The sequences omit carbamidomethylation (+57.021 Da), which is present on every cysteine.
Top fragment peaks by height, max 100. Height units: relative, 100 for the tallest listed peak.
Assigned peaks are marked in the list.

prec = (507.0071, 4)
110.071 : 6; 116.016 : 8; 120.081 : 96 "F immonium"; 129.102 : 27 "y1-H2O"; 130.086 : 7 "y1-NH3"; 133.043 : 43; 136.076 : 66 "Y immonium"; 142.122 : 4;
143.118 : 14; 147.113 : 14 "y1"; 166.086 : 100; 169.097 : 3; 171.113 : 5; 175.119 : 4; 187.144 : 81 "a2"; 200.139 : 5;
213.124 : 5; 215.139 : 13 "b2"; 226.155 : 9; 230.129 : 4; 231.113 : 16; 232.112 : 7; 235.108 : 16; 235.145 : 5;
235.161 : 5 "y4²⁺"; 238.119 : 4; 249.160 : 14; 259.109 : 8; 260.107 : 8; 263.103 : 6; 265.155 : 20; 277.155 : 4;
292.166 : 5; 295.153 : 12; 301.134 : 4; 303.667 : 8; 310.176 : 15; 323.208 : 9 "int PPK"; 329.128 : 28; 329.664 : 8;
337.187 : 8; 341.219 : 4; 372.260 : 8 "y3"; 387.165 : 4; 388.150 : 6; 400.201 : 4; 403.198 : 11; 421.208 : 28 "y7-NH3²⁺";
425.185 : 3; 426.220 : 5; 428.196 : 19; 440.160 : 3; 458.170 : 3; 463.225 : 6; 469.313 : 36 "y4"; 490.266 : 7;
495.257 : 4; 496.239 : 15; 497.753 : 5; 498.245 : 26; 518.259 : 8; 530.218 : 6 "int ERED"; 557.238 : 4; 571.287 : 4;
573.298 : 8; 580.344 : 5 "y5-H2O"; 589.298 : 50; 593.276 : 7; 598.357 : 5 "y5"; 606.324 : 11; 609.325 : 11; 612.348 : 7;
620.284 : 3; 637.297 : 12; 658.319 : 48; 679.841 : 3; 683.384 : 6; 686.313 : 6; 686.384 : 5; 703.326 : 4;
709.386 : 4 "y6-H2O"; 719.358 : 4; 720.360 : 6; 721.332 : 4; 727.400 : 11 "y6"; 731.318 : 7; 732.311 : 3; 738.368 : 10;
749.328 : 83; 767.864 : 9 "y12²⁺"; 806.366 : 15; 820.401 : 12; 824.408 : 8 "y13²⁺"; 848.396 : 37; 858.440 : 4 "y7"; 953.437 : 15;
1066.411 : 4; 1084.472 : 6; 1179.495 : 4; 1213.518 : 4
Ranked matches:
#1 TIYIEREDFMEEPPKK (99%)
PTMs: none
Intensity explained: 32%
Precursor neutral mass: 2023.999 Da
Order not fixed by the main ion series: T1-I2, E5-F9, P14-K15

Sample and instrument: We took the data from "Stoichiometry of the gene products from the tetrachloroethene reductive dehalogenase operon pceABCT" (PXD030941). Biological source: Dehalobacter restrictus. Peptides were generated by digestion with trypsin. The mass spectrometer used was Orbitrap Exploris 480, with HCD as the fragmentation method.